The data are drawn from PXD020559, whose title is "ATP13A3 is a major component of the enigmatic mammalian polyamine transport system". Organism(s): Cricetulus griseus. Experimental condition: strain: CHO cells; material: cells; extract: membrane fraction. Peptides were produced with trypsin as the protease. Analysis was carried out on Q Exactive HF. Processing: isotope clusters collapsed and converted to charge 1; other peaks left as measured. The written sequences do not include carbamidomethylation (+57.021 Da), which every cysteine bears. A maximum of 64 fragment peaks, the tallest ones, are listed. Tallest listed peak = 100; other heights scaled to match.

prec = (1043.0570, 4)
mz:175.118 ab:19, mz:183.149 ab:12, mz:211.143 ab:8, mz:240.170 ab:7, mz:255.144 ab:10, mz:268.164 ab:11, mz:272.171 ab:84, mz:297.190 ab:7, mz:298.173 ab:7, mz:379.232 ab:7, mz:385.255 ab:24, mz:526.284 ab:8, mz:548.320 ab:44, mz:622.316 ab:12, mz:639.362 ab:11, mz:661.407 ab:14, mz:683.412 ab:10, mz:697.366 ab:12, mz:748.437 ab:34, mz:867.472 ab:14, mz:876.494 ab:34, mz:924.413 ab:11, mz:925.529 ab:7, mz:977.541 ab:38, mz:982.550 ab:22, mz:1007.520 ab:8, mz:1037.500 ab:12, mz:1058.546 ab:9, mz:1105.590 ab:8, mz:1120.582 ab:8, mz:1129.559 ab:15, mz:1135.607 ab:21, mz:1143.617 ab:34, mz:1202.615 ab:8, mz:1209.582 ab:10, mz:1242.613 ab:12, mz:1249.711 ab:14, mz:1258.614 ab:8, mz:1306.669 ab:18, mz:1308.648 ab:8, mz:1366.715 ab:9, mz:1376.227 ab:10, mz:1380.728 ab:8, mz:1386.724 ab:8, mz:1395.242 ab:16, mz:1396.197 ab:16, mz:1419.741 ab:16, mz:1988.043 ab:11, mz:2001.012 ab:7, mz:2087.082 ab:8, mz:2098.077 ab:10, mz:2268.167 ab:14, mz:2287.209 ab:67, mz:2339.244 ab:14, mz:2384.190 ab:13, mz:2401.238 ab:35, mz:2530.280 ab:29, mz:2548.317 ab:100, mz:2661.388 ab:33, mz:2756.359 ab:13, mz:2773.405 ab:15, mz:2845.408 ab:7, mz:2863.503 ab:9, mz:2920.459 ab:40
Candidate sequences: {"TGKPLSVELGPGIMGAIFDGIQRPLSDISNQTQSIYIPR": "firm"}
PTMs: none
Precursor error: -0.0 ppm
Matched intensity: 72%
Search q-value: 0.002
From protein: V-type proton ATPase catalytic subunit A (Atp6v1a, G3H066)
Residues: 82-120
Protein's organism: Cricetulus griseus
Observed mass: 4168.199 Da
Annotation: y1 = 175.118; int(PL-CO) = 183.149; int(PL) = 211.143; y2-NH3 = 255.144; int(LGP) = 268.164; y2 = 272.171; int(PLS) = 298.173; y3 = 385.255; int(PLSVE) = 526.284; y4 = 548.320; int(PLSVEL) = 639.362; y5 = 661.407; b7 = 683.412; y6 = 748.437; y7 = 876.494; b9 = 925.529; y8 = 977.541; b10 = 982.550; y18²⁺ = 1058.546; y9 = 1105.590; y20²⁺ = 1143.617; y10-NH3 = 1202.615; b13 = 1249.711; y11 = 1306.669; y24²⁺ = 1366.715; b14 = 1380.728; y25-NH3²⁺ = 1386.724; y25²⁺ = 1395.242; y12 = 1419.741; y17 = 1988.043; y18-H2O = 2098.077; y20-H2O = 2268.167; y21-NH3 = 2384.190; y21 = 2401.238; y22-H2O = 2530.280; b25 = 2548.317; y23 = 2661.388; b28 = 2863.503; y26 = 2920.459